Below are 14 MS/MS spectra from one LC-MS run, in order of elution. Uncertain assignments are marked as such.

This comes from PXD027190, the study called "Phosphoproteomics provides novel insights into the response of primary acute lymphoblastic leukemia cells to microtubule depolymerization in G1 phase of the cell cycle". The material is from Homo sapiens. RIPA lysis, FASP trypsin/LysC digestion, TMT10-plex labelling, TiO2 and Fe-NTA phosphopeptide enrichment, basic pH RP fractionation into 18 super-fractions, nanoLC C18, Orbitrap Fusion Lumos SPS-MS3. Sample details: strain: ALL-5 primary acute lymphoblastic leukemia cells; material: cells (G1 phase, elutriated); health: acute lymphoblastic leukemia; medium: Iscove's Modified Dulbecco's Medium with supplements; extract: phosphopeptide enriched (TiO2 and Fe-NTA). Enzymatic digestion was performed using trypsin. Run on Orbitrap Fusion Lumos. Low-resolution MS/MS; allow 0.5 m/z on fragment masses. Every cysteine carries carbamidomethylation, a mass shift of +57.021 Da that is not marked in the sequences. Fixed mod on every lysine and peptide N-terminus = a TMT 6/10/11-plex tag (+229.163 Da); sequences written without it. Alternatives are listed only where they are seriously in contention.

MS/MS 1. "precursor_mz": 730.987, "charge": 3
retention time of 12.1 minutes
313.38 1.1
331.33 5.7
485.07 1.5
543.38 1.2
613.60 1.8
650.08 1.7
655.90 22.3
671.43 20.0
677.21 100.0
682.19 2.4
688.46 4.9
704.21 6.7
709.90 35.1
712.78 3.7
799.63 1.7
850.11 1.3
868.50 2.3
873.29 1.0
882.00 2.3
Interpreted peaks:
y2 +RR: 331.33
b4: 543.38
b5 +Q: 671.43
b10-H2O++: 677.21
b14-H3PO4++: 882.00
Assignment: GAGQQQS(ph)QEM(ox)M(ox)EVDRR (probable)
Observed mass: 2189.939 Da

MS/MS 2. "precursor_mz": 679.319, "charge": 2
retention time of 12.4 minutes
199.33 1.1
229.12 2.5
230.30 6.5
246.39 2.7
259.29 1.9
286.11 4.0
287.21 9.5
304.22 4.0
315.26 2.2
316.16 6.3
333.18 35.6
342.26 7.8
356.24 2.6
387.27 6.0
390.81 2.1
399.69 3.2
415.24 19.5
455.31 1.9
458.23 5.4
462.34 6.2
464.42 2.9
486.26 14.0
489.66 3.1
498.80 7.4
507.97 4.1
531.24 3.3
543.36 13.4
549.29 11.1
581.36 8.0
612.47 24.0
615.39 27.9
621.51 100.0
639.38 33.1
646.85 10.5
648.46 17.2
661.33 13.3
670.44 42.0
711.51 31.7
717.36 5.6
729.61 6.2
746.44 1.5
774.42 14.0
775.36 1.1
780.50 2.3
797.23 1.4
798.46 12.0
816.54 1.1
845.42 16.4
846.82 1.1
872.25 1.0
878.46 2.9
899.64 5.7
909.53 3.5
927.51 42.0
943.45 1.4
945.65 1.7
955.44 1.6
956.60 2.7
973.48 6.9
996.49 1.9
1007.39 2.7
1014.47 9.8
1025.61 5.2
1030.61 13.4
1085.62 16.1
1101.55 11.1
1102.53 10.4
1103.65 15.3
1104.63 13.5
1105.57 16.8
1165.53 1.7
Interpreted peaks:
y3 +SAR: 333.18
y4 +E: 462.34
y5 +S: 549.29
y6 +V: 648.46
b1 +G: 287.21
b2 +Q: 415.24
b3 +A: 486.26
b4 +G: 543.36
y2-NH3: 229.12
y3-H2O: 315.26
y3-NH3: 316.16
y5-H2O: 531.24
y7-H3PO4: 717.36
y8-H3PO4: 774.42
y9-H3PO4: 845.42
y10-H3PO4: 973.48
b5-H3PO4: 612.47
b6-H3PO4: 711.51
b7-H3PO4: 798.46
b7-H2O: 878.46
b8-H3PO4: 927.51
b8-H2O: 1007.39
b9-H3PO4: 1014.47
b10-H3PO4: 1085.62
b10-H2O: 1165.53
a2: 387.27
a3: 458.23
precursor-H2O++: 670.44
y8-H3PO4 13C: 775.36
Assignment: GQAGS(ph)VSESAR (confident)
Observed mass: 1356.623 Da

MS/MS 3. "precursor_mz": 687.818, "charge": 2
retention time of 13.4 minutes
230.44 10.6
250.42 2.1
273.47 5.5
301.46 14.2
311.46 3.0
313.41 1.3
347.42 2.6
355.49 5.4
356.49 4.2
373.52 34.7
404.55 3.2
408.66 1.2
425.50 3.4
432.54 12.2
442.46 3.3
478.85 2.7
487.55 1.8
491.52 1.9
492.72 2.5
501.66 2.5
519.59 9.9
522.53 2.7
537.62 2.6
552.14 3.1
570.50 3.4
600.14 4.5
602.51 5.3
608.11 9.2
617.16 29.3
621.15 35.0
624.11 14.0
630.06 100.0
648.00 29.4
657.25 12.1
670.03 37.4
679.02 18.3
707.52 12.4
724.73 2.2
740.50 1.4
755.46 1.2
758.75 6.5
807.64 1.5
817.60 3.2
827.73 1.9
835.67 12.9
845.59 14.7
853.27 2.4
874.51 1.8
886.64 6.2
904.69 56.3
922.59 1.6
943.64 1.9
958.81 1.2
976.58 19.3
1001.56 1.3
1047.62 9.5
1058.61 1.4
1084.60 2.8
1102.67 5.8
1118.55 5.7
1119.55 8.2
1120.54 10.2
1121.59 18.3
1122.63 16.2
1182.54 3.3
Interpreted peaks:
y3 +PTR: 373.52
b1 +A: 301.46
b2 +M: 432.54
b3 +S: 519.59
b5 +TS: 707.52
b6 +Q: 835.67
y3-H2O: 355.49
y4-H3PO4: 442.46
y4-H2O: 522.53
y5-H3PO4: 570.50
y7-H3PO4: 758.75
y8-H3PO4: 845.59
y9-H3PO4: 976.58
b4-H2O: 602.51
b6-H2O: 817.60
b7-H3PO4: 904.69
b9-H3PO4: 1102.67
a1: 273.47
a2: 404.55
a3: 491.52
precursor-H2O++: 679.02
Assignment: AMSTSQS(ph)PTR (confident)
Observed mass: 1373.621 Da

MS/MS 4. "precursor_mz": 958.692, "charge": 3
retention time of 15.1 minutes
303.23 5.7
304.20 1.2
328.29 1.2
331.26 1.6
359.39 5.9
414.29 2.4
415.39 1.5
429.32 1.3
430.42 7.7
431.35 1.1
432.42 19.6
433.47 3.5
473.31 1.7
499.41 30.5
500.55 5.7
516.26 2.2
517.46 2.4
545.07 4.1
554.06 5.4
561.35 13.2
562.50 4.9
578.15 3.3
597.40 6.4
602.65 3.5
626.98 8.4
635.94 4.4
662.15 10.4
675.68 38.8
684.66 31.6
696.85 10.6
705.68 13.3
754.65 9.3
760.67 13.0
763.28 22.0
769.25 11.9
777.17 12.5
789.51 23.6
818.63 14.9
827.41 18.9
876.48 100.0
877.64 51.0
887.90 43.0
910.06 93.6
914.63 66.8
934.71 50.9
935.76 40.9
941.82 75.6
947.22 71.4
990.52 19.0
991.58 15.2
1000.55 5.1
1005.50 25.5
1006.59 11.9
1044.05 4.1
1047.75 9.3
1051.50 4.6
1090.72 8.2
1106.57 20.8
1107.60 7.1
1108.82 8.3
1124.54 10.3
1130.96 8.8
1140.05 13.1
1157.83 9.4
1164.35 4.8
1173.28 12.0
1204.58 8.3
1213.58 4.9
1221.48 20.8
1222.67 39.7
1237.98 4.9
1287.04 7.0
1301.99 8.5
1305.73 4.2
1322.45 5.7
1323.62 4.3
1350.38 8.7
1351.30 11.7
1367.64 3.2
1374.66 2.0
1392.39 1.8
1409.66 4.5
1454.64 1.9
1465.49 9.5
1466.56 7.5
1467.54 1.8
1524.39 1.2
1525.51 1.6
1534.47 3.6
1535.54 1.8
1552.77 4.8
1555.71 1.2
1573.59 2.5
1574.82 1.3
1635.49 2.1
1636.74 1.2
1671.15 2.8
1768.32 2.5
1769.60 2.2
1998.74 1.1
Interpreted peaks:
y2 +QR: 303.23
y3 +E: 432.42
y4 +E: 561.35
y5 +N: 675.68
y6 +N: 789.51
y7 +S: 876.48
y8 +E: 1005.50
y9 +T: 1106.57
y9++: 554.06
y10 +D: 1221.48
y11++ +T: 662.15
y12 +S: 1409.66
y12++: 705.68
y16++: 990.52
y17++ +N: 1047.75
b1 +E: 359.39
b2 +A: 430.42
b3 +S(ph): 597.40
b10: 1465.49
b11 +S: 1552.77
b11++: 777.17
b15: 1998.74
b18++ +SNN: 1157.83
y3-H2O: 414.29
y16-H3PO4++: 941.82
b3-H3PO4: 499.41
b8-H3PO4: 1124.54
b9-H3PO4++: 626.98
b10-H3PO4: 1367.64
b11-H3PO4: 1454.64
b12-H3PO4: 1555.71
b17-H3PO4++: 1051.50
b18-H3PO4++: 1108.82
b19-H3PO4++: 1173.28
y13++ or b5-H2O: 763.28
b12-H2O++ or y14-NH3++: 818.63
y19-H3PO4++ or y18++: 1090.72
y10-NH3 or b8-H2O: 1204.58
b9 or b21++: 1350.38
b2 13C: 431.35
y3 13C: 433.47
b3-H3PO4 13C: 500.55
y4 13C: 562.50
y7 13C: 877.64
y8 13C: 1006.59
y9 13C: 1107.60
b10 13C: 1466.56
Assignment: EAS(ph)PSNS(ph)CQDSTDTESNNEEQR (possible); EAS(ph)PS(ph)NSCQDSTDTESNNEEQR (possible); EASPS(ph)NS(ph)CQDSTDTESNNEEQR (unlikely)
The peaks do not settle the modification site.
Observed mass: 2873.054 Da

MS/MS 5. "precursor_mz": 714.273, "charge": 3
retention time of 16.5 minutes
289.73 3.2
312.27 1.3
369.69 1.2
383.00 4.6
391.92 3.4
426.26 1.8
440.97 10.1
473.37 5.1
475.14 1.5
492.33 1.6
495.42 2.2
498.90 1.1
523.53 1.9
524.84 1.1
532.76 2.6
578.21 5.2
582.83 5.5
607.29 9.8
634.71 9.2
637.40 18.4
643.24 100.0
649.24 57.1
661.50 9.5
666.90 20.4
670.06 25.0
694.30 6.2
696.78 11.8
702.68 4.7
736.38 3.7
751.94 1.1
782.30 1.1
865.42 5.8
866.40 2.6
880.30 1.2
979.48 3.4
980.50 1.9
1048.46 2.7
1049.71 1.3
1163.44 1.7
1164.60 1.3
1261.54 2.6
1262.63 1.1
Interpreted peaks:
y3 +NHR: 426.26
y5 +TS(ph): 694.30
y7 +GE: 880.30
y7++: 440.97
b2 +YV: 492.33
b3 +D: 607.29
b4 +E: 736.38
b5 +E: 865.42
b6 +N: 979.48
b8 +S(ph)D: 1261.54
y4-H3PO4: 495.42
y7-H3PO4: 782.30
y7-H3PO4++: 391.92
y9-H3PO4++: 532.76
b7-H3PO4: 1048.46
b8-H3PO4: 1163.44
b6 13C: 980.50
b8-H3PO4 13C: 1164.60
b8 13C: 1262.63
Assignment: YVDEENS(ph)DGETS(ph)NHR (likely); YVDEENS(ph)DGET(ph)SNHR (unlikely)
The peaks do not settle the modification site.
Observed mass: 2139.797 Da

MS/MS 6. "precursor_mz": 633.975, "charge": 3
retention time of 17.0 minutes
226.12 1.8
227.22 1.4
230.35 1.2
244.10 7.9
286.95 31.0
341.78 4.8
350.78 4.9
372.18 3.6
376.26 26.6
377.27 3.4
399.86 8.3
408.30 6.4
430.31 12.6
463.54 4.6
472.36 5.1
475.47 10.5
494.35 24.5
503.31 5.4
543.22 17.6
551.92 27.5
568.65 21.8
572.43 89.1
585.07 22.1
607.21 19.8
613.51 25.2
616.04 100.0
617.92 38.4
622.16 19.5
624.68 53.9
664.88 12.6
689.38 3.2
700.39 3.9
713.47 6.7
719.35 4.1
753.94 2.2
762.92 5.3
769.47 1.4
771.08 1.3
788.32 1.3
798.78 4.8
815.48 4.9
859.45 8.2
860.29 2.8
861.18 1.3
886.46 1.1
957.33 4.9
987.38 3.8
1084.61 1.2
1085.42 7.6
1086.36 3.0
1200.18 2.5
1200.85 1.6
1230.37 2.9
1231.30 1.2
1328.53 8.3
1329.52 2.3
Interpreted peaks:
y1 +K: 376.26
y2 +V: 475.47
y3 +P: 572.43
y3++: 286.95
y4 +Q: 700.39
y4++: 350.78
y5 +D: 815.48
y5++: 408.30
y6++ +Q: 472.36
b3 +GSE: 503.31
b5 +TD: 719.35
b7 +S(ph)A: 957.33
b8 +Q: 1085.42
b8++: 543.22
b10 +DQ: 1328.53
b10++: 664.88
b11++ +P: 713.47
b12++ +V: 762.92
b6-H3PO4: 788.32
b7-H3PO4: 859.45
b7-H3PO4++: 430.31
b8-H3PO4: 987.38
b8-H3PO4++: 494.35
b9-H3PO4++: 551.92
b10-H3PO4++: 616.04
b12-H2O++: 753.94
y1 13C: 377.27
b7-H3PO4 13C: 860.29
b8 13C: 1086.36
b10 13C: 1329.52
Assignment: GSETDS(ph)AQDQPVK (probable); GSET(ph)DSAQDQPVK (unlikely)
The peaks do not settle the modification site.
Observed mass: 1898.903 Da

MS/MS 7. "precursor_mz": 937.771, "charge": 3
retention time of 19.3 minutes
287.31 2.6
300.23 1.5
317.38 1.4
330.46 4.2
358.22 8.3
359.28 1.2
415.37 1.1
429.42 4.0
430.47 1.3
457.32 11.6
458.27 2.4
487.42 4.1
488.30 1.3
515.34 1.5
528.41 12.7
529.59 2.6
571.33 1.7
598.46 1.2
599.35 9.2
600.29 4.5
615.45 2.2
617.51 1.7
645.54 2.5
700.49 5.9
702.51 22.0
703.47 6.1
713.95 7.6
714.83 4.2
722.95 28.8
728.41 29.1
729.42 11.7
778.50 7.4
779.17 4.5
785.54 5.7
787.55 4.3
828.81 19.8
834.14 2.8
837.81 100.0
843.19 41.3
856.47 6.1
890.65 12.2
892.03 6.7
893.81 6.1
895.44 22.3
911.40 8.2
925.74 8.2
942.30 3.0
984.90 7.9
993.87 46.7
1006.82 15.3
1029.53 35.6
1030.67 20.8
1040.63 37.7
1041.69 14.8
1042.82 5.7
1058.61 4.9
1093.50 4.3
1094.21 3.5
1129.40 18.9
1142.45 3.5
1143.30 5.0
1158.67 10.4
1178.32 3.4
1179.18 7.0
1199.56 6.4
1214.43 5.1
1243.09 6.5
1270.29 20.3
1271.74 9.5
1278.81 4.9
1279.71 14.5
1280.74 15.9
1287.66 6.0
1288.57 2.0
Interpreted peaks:
y5: 487.42
y6 +Q: 615.45
y7 +S: 702.51
y10 +PTE: 1029.53
y11 +E: 1158.67
y12 +E: 1287.66
b1 +G: 287.31
b2 +A: 358.22
b3 +V: 457.32
b4 +A: 528.41
b5 +A: 599.35
b6 +E: 728.41
b7 +G: 785.54
b8 +A: 856.47
b10 +SD: 1058.61
y19-H3PO4++: 993.87
y21-H3PO4++: 1093.50
b10-H2O: 1040.63
b15-H3PO4++: 843.19
b18-H3PO4++: 1006.82
b22-H3PO4++: 1199.56
b24-H3PO4++: 1270.29
b2 13C: 359.28
b3 13C: 458.27
y5 13C: 488.30
b4 13C: 529.59
b5 13C: 600.29
y7 13C: 703.47
b6 13C: 729.42
y10 13C: 1030.67
b10-H2O 13C: 1041.69
y12 13C: 1288.57
Assignment: GAVAAEGASDT(ph)EREEPTESQGLAAR (possible); GAVAAEGAS(ph)DTEREEPTESQGLAAR (possible)
The peaks do not settle the modification site.
Observed mass: 2810.291 Da

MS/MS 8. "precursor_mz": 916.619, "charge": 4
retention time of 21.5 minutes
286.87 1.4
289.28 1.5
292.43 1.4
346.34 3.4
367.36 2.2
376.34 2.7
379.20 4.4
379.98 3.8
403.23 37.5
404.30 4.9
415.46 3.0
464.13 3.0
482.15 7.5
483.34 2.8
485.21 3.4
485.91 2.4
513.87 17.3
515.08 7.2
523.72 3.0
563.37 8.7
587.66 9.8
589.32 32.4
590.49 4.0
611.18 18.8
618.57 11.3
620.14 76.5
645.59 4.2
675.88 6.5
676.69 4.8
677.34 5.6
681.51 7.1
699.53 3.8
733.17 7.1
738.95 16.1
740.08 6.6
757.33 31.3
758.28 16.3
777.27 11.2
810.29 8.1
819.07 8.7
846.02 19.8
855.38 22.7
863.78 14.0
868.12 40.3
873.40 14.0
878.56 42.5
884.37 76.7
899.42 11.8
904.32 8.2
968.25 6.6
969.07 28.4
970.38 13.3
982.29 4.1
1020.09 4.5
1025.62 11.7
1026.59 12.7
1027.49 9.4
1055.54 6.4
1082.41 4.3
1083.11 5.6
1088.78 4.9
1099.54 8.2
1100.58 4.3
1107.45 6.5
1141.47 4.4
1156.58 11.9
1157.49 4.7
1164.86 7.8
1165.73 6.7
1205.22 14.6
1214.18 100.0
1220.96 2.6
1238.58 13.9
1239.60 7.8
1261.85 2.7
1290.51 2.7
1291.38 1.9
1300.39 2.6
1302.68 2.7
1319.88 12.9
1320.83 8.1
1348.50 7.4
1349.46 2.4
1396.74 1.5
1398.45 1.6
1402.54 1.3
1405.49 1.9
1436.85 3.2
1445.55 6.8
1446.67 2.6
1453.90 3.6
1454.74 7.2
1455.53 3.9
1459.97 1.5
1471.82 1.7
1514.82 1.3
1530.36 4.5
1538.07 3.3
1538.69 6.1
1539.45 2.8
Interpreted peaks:
y3 +GGR: 289.28
y4 +G: 346.34
y5 +G: 403.23
y6 +W: 589.32
y8 +PA: 757.33
y8++: 379.20
y10++ +PD: 485.21
y11 +G: 1026.59
y11++: 513.87
y12 +D: 1141.47
y13 +P: 1238.58
y13++: 620.14
b12++: 738.95
b14++ +S(ph)Y: 904.32
b16++ +EN: 1025.62
b18++ +M(ox)D: 1156.58
b21++ +NPD: 1319.88
b26++: 1538.07
b7-H2O: 899.42
b18-H3PO4++: 1107.45
y5 13C: 404.30
y6 13C: 590.49
y8 13C: 758.28
y11 13C: 1027.49
y13 13C: 1239.60
Assignment: GQPGPNHEEDADS(ph)YENM(ox)DNPDGPDPAWGGGGR (possible); GQPGPNHEEDADSY(ph)ENM(ox)DNPDGPDPAWGGGGR (possible)
The peaks do not settle the modification site.
Observed mass: 3662.447 Da

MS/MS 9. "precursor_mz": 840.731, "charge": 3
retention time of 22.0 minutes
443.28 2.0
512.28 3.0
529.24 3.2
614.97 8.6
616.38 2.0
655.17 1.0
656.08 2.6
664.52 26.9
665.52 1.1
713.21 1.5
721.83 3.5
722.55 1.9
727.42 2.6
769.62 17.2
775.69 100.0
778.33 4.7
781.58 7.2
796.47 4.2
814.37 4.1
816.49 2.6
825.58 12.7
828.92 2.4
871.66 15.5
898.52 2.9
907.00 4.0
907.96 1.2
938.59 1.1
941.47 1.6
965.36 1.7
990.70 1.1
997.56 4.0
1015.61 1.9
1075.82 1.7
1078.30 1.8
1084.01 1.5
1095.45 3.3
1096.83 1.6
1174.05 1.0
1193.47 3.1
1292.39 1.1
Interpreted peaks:
y4: 529.24
y8: 871.66
y9++ +K: 614.97
y10++ +V: 664.52
y11++ +D: 721.83
y12++ +L: 778.33
y14++ +QE: 907.00
b8: 1193.47
b10++ +VK: 825.58
y4-NH3: 512.28
y12-H2O++: 769.62
b8-H3PO4: 1095.45
b10-H2O++: 816.49
Assignment: SGS(ph)S(ph)QELDVKPSASPQER (possible); S(ph)GSS(ph)QELDVKPSASPQER (unlikely)
The peaks do not settle the modification site.
Observed mass: 2519.171 Da

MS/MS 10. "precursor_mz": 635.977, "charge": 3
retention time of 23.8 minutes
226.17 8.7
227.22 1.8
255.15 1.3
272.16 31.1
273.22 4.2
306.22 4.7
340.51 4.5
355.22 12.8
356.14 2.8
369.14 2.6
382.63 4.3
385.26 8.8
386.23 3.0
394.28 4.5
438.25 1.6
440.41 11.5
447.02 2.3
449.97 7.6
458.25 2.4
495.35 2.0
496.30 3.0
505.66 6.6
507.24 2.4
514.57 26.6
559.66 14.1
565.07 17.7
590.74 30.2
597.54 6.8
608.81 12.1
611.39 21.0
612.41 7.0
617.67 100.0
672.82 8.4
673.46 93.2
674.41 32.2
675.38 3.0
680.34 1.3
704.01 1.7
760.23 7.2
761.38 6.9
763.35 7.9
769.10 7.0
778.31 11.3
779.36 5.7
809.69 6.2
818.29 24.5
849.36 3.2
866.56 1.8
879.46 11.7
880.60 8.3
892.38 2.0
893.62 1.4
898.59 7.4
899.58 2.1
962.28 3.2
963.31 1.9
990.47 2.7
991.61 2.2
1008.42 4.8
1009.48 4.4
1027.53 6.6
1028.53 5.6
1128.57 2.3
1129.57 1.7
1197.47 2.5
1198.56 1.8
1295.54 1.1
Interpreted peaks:
y2 +PR: 272.16
y3 +L: 385.26
y5 +PE: 611.39
y5++: 306.22
y6 +S(ph): 778.31
y7 +T: 879.46
y8 +E: 1008.42
y10++ +PQ: 617.67
b2 +LD: 458.25
b4 +SQ: 673.46
b6 +PQ: 898.59
b7 +E: 1027.53
b8 +T: 1128.57
b8++: 565.07
b9 +S(ph): 1295.54
b12++ +PEL: 818.29
y6-H3PO4: 680.34
y8-H2O: 990.47
y9-H2O++: 559.66
b12-H3PO4++: 769.10
y7++ or b2-H2O: 440.41
b7++ or y4: 514.57
y3 13C: 386.23
y5 13C: 612.41
b4 13C: 674.41
y6 13C: 779.36
y7 13C: 880.60
b6 13C: 899.58
y8-H2O 13C: 991.61
b8 13C: 1129.57
Assignment: LDSQPQETS(ph)PELPR (confident)
Observed mass: 1904.909 Da

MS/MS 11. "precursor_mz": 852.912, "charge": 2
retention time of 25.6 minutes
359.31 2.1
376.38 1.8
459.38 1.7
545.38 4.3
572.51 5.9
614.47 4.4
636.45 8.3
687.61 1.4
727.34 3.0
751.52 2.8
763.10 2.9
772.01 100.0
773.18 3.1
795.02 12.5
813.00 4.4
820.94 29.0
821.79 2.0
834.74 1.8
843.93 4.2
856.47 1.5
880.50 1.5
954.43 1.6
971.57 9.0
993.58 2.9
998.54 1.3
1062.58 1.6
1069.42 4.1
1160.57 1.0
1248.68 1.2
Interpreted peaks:
y1 +K: 376.38
y3 +LM(ox): 636.45
y4 +D: 751.52
y6 +LE: 993.58
b3 +EGE: 545.38
b6 +S(ph)LE: 954.43
b7 +D: 1069.42
y7-H3PO4: 1062.58
y9-H3PO4: 1248.68
b4-H3PO4: 614.47
b5-H3PO4: 727.34
b6-H3PO4: 856.47
b7-H3PO4: 971.57
precursor-H2O++: 843.93
Assignment: EGES(ph)LEDLM(ox)K (confident)
Observed mass: 1703.809 Da

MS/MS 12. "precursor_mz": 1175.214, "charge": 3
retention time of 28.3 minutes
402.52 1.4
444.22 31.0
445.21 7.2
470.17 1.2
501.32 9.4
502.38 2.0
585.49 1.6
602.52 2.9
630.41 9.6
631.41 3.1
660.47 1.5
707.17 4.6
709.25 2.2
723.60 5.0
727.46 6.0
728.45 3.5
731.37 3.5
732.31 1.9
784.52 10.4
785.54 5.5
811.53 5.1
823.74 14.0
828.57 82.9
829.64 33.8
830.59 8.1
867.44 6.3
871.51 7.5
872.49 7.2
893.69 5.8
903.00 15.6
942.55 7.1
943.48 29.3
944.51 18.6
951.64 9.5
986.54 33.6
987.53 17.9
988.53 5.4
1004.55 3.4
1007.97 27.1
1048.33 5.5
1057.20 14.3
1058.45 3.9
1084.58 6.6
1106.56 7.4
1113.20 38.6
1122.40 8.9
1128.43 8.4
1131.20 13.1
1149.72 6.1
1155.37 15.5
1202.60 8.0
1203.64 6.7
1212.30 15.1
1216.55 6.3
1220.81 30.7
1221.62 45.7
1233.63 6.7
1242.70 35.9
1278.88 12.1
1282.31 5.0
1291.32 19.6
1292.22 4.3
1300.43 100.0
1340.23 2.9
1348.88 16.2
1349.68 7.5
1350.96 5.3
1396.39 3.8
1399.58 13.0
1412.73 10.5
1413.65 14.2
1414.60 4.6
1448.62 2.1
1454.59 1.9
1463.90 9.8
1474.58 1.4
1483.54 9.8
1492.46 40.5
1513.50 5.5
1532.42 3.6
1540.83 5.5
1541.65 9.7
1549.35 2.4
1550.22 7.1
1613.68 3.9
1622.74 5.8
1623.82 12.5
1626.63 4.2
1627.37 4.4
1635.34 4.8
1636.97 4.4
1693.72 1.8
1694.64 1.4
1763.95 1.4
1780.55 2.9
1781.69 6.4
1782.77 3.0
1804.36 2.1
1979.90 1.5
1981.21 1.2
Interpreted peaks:
y6: 727.46
y7 +T: 828.57
y8 +D: 943.48
y9 +D: 1058.45
y11 +SA: 1216.55
y13 +PV: 1412.73
y15 +PL: 1622.74
y16 +A: 1693.72
y29++: 1540.83
b2 +VD: 444.22
b5 +GET: 731.37
b8 +ASD: 1004.55
b10 +S(ph)E: 1300.43
b16++: 951.64
b22++: 1233.63
b23++ +D: 1291.32
b24++ +D: 1348.88
b25++ +T: 1399.58
y30-H3PO4++: 1549.35
b6-H2O: 784.52
b7-H2O: 871.51
b8-H2O: 986.54
b10-H3PO4: 1202.60
b12-H3PO4++: 723.60
b14-H3PO4++: 823.74
b18-H3PO4++: 1007.97
b30-H3PO4++: 1626.63
y4 or b3: 501.32
y5 or b4: 630.41
b2 13C: 445.21
y6 13C: 728.45
b5 13C: 732.31
b6-H2O 13C: 785.54
y7 13C: 829.64
y8 13C: 944.51
b8-H2O 13C: 987.53
b10-H3PO4 13C: 1203.64
y16 13C: 1694.64
Assignment: VDGETASDS(ph)ESRAESAPLPVSADDTPEVLNR (unlikely); VDGETAS(ph)DSESRAESAPLPVSADDTPEVLNR (unlikely); VDGETASDSES(ph)RAESAPLPVSADDTPEVLNR (unlikely)
The peaks do not settle the modification site.
Observed mass: 3522.620 Da

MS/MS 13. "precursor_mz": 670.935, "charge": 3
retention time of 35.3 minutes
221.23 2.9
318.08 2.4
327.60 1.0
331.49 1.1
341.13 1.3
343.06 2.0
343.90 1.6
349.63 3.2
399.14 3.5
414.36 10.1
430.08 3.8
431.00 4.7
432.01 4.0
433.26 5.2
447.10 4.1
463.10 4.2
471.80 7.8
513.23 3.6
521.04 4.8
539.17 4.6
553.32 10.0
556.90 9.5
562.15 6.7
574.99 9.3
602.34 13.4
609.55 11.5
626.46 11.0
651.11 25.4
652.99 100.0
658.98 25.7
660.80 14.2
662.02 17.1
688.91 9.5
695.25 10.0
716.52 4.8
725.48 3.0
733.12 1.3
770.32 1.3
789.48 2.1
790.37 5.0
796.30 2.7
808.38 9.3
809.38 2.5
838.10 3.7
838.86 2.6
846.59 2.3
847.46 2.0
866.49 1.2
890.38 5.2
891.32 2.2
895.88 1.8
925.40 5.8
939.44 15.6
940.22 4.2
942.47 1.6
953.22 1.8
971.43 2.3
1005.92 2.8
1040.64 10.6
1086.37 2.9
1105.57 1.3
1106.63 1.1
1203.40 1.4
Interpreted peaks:
y2 +SD: 221.23
y6: 695.25
y7 +L: 808.38
y8 +Y: 971.43
y9 +D: 1086.37
b4: 725.48
b5 +A: 796.30
b6 +E: 925.40
b7 +D: 1040.64
b7++: 521.04
b8++ +Y: 602.34
b9++ +L: 658.98
b10++ +D: 716.52
b14++: 939.44
y3-H2O: 318.08
y4-H2O: 447.10
y5-H2O: 562.15
y7-H2O: 790.37
b3-H3PO4: 513.23
b6-H3PO4++: 414.36
b7-H3PO4: 942.47
b7-H3PO4++: 471.80
b8-H3PO4: 1105.57
b8-H3PO4++: 553.32
b12-H3PO4++: 789.48
b14-H3PO4++: 890.38
y7 13C: 809.38
b8-H3PO4 13C: 1106.63
Assignment: TLS(ph)NAEDYLDDEDSD (likely); T(ph)LSNAEDYLDDEDSD (unlikely)
The peaks do not settle the modification site.
Observed mass: 2009.783 Da

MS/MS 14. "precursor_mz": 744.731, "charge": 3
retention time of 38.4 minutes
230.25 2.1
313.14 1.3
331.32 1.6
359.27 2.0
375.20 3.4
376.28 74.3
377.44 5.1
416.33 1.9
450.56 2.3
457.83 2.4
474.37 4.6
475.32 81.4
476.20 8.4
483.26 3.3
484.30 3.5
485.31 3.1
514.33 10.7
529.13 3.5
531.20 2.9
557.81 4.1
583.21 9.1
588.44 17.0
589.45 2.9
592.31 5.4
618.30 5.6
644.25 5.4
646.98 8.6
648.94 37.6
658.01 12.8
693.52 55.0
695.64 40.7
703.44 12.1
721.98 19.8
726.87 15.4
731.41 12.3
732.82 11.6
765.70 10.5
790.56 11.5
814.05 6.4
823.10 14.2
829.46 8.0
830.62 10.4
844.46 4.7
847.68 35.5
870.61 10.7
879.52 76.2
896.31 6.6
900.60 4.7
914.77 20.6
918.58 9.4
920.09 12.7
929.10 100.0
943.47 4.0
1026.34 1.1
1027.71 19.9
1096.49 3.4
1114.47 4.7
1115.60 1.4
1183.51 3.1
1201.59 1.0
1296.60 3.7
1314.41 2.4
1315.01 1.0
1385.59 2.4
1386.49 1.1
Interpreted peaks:
y1 +K: 376.28
y2 +V: 475.32
y3 +I: 588.44
y4 +D: 703.44
y5 +S: 790.56
y6 +G: 847.68
y7 +A: 918.58
b2 +SS(ph): 484.30
b7: 1027.71
b7++: 514.33
b8 +S: 1114.47
b8++: 557.81
b9 +S: 1201.59
b10++ +L: 658.01
b11 +A: 1385.59
b11++: 693.52
b12++ +G: 721.98
b13++ +S: 765.70
b14++ +D: 823.10
b15++ +I: 879.52
b16++ +V: 929.10
y1-NH3: 359.27
y6-H2O: 829.46
y7-H2O: 900.60
b8-H2O: 1096.49
b9-H2O: 1183.51
b9-H2O++: 592.31
b10-H2O: 1296.60
b10-H2O++: 648.94
b14-H2O++: 814.05
b15-H3PO4++: 830.62
b15-H2O++: 870.61
b16-H2O++: 920.09
y1 13C: 377.44
y2 13C: 476.20
y3 13C: 589.45
b8 13C: 1115.60
b11 13C: 1386.49
Assignment: SS(ph)SETILSSLAGSDIVK (possible); SSS(ph)ETILSSLAGSDIVK (unlikely); S(ph)SSETILSSLAGSDIVK (unlikely); SSSET(ph)ILSSLAGSDIVK (unlikely)
The peaks do not settle the modification site.
Observed mass: 2231.171 Da